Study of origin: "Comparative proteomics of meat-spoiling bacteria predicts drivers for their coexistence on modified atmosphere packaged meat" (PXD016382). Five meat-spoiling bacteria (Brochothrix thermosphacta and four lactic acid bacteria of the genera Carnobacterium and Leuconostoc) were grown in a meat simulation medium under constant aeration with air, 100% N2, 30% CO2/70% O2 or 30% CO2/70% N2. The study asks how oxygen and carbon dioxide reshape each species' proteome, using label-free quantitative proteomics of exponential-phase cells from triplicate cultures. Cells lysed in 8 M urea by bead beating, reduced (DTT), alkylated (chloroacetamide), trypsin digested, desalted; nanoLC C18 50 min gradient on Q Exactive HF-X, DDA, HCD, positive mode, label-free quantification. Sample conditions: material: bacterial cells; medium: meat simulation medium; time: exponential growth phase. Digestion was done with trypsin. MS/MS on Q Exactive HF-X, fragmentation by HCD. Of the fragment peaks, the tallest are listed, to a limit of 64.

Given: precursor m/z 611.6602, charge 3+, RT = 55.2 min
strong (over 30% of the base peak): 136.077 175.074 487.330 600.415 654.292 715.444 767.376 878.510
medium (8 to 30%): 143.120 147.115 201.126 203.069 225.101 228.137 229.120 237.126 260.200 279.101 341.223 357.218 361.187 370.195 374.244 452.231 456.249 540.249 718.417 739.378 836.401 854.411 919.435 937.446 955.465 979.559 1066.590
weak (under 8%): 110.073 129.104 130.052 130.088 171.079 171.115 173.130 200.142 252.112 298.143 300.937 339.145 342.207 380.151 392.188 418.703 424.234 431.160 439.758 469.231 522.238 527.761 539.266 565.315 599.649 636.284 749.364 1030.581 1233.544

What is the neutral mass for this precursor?
A neutral mass of 1831.959 Da follows from (m/z − 1.00728) × 3.

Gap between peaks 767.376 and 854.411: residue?
Observed 87.035, residue mass 87.032, matched to serine (S).

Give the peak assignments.
y1+ +K = 147.115; y2+ +I = 260.200; y3+ +N = 374.244; y4+ +L = 487.330; y5+ +L = 600.415; y6+ +D = 715.444; y7+ +Y = 878.510; y7++ = 439.758; y8+ +T = 979.559; y9+ +S = 1066.590; b2+ +N[+0.9840]S = 203.069; b5+ +LSH = 540.249; b6+ +N = 654.292; b7+ +L = 767.376; b8+ +S = 854.411; b9+ +T = 955.465; b11+ +YD = 1233.544; y1-H2O+ = 129.104; y1-NH3+ = 130.088; y3-NH3+ = 357.218; b3-H2O+ = 298.143; b5-H2O+ = 522.238; b6-H2O+ = 636.284; b7-H2O+ = 749.364; b8-H2O+ = 836.401; b8-H2O++ = 418.703; b9-H2O+ = 937.446; b9-H2O++ = 469.231; a2+ = 175.074; a7+ = 739.378; SL-CO internal = 173.130; NL-CO internal = 200.142; SL internal = 201.126; SH internal = 225.101; NL internal = 228.137; DL internal = 229.120; HN internal = 252.112; YD internal = 279.101; SHN internal = 339.145; LLN internal = 341.223; DLL internal = 342.207; TYD internal = 380.151; YDL internal = 392.188; LSHN internal = 452.231; DLLN internal = 456.249; H immonium = 110.073; Y immonium = 136.077

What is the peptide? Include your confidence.
N[+0.9840]SLSHNLSTYDLLNIK
Estimated confidence: 99%

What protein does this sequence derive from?
Aldehyde-alcohol dehydrogenase (adhE, A0AB35G039, Leuconostoc gelidum), residues 451 to 466.

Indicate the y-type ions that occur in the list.
y1, y2, y3, y4, y5, y6, y7, y8 and y9.

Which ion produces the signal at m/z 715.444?
The signal at m/z 715.444 corresponds to y6+, namely the last 6 residues (DLLNIK), charge 1+.

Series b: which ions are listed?
b2, b5, b6, b7, b8, b9 and b11.